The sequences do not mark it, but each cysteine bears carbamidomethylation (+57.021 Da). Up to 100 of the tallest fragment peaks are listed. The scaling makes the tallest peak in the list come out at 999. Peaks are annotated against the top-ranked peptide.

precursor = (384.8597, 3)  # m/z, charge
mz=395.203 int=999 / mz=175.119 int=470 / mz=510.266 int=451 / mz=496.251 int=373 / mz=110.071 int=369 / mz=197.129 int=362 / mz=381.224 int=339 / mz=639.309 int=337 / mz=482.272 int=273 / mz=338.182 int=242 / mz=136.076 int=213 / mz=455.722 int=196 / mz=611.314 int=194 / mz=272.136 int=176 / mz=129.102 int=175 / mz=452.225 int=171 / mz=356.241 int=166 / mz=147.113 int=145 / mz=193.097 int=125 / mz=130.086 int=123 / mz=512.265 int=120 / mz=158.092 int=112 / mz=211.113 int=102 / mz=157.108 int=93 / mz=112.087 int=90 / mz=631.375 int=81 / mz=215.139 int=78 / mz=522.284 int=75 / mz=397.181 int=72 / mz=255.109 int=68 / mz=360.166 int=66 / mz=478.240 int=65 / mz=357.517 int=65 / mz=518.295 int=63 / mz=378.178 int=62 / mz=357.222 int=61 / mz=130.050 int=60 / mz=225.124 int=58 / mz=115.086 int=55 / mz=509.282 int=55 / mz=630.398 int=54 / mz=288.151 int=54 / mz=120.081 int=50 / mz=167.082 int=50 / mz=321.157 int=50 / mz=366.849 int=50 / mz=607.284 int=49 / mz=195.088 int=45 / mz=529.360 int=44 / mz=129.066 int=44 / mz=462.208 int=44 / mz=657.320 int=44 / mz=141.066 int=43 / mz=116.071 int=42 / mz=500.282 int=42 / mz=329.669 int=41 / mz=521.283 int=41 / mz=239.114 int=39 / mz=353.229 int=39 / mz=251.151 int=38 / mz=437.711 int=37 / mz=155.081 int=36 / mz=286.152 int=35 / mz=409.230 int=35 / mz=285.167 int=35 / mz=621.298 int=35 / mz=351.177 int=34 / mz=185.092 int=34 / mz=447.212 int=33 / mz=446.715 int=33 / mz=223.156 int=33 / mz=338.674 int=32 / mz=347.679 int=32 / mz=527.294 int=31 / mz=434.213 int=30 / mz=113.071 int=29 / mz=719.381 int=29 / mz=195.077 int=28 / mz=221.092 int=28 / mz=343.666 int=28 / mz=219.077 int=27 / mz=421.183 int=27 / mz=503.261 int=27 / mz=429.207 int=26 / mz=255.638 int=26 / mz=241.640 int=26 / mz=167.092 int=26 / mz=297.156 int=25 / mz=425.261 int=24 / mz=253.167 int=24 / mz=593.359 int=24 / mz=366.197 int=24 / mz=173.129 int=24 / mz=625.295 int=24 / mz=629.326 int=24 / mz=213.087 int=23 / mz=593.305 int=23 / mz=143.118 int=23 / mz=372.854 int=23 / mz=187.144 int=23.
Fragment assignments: 175.119 = y_1 +R | 338.182 = y_2 +Y | 395.203 = y_3 +G | 496.251 = y_4 +T | 625.295 = y_5 +E | 455.722 = y_7(2+) +RE | 512.265 = y_8(2+) +L | 657.320 = b_5 | 157.108 = y_1-18 | 158.092 = y_1-17 | 321.157 = y_2-17 | 378.178 = y_3-17 | 478.240 = y_4-18 | 607.284 = y_5-18 | 446.715 = y_7-18(2+) | 447.212 = y_7-17(2+) | 503.261 = y_8-18(2+) | 225.124 = b_2-18 | 381.224 = b_3-18 | 510.266 = b_4-18 | 255.638 = b_4-18(2+) | 639.309 = b_5-18 | 215.139 = a_2 | 629.326 = a_5 | 193.097 = internal GY-28 | 221.092 = internal GY | 286.152 = internal RE | 112.087 = imm R-17 | 136.076 = imm Y
Putative IDs:
1) ELREETGYR (confidence 99%)
Calculated monoisotopic mass: 1151.5571 Da
Precursor mass error: +0.1 ppm
Matched intensity: 51%
Order not fixed by the main ion series: R3-E4

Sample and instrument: The protease here was trypsin. The mass spectrometer used was Orbitrap Exploris 480, with HCD as the fragmentation method.